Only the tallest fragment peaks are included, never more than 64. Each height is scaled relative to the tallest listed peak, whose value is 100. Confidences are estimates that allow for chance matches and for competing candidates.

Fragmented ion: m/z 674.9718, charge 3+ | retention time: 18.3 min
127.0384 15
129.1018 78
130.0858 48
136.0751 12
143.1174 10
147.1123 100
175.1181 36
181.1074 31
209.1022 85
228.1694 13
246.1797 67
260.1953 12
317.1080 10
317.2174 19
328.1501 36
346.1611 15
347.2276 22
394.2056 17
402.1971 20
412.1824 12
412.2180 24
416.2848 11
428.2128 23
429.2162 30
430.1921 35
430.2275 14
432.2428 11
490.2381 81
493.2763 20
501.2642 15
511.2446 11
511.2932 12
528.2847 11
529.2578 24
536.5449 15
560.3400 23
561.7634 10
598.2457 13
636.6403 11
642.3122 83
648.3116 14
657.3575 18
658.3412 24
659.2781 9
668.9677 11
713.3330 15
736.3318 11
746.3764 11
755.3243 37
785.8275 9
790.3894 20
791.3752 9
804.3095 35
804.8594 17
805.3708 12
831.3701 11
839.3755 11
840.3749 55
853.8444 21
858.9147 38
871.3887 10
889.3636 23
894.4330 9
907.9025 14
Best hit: HAHHDLGRES(ph)EEEVAVK, probability 0.90
Modifications: phosphorylation on S10; Chemical formula: C81H128N27O32P; Mass error: -1.0 ppm; Bond coverage: 7 of 16; Source protein: Histidine rich calcium binding protein (Hrc, G5E8J6)
Interpreted peaks: {"147.1123": "y1+", "246.1797": "y2+", "317.2174": "y3+", "416.2848": "y4+", "713.3330": "y12++", "839.3755": "y14++", "907.9025": "y15++", "209.1022": "b2+", "346.1611": "b3+", "598.2457": "b5+", "804.3095": "b13++", "853.8444": "b14++", "889.3636": "b15++", "129.1018": "y1-H2O+", "130.0858": "y1-NH3+", "228.1694": "y2-H2O+", "790.3894": "y14-H3PO4++", "858.9147": "y15-H3PO4++", "894.4330": "y16-H3PO4++", "328.1501": "b3-H2O+", "561.7634": "b10-H3PO4++", "755.3243": "b13-H3PO4++", "804.8594": "b14-H3PO4++", "840.3749": "b15-H3PO4++", "181.1074": "a2+", "642.3122": "precursor-H3PO4+++", "668.9677": "precursor-H2O+++"}

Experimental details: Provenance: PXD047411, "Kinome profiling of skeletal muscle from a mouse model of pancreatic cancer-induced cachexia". Organism: Mus musculus. The study examines how pancreatic cancer-induced cachexia changes the active kinome of skeletal muscle. Mice received orthotopic pancreatic cancer cells or a sham surgery. Quadriceps muscle was collected when tumour-bearing mice showed cachexia and was profiled by kinase inhibitor bead enrichment and LC-MS/MS. Recorded for this sample: strain: C57BL/6J; material: quadriceps muscle; extract: multiplexed kinase inhibitor bead enrichment. Digested with trypsin. Run on Q Exactive HF, fragmented with HCD.